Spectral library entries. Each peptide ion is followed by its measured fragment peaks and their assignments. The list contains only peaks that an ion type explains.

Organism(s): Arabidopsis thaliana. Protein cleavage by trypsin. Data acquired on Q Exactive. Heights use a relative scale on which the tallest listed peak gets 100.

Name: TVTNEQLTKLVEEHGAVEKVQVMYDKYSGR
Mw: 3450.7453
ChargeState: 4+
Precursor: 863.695
Ion m/z	rel. int.	label
482.235	4	y4+
545.257	3	b5+
610.333	11	y5+
623.797	2	y10++
725.363	10	y6+
788.401	6	y27++++
813.658	59	y28++++
840.428	5	b15++
859.438	22	precursor-NH3++++
886.963	4	y15++
888.427	29	y7+
915.468	37	y16++
969.839	17	y25+++
983.994	21	y17++
1019.464	28	y8+
1050.866	24	y27+++
1084.549	100	y28+++
1113.032	11	y19++
1118.525	21	y9+
1162.569	17	y20++
1219.107	12	y21++
1246.585	21	y10+
1345.656	20	y11+
1602.777	9	y13+
//
Confidence: very high